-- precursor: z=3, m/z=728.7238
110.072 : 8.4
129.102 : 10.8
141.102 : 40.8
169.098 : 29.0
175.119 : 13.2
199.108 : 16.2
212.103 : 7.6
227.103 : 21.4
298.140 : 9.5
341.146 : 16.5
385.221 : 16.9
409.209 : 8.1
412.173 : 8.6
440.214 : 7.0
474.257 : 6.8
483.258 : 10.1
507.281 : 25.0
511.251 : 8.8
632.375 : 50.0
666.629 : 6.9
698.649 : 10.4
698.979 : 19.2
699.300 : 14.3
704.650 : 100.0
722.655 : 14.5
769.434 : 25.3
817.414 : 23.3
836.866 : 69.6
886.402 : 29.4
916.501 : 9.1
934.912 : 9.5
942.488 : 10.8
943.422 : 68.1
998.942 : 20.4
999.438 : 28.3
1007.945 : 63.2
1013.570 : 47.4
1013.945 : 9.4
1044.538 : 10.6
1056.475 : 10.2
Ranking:
1. ILKGESAENVVNLPM(+15.99)VPTEK	low, 60%
Observed mass: 2183.150 Da
Assigned peaks:
y1-H2O 129.10
y7(2+) 409.21
y4 474.26
y7 817.41
b9 942.49
y9 1044.54

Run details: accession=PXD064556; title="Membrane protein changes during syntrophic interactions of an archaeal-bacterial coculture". Organisms in this study: Nitratidesulfovibrio vulgaris str. Hildenborough and Methanococcus maripaludis S2. Cleaved with trypsin. Note that the data were acquired on Orbitrap Exploris 480 with HCD fragmentation.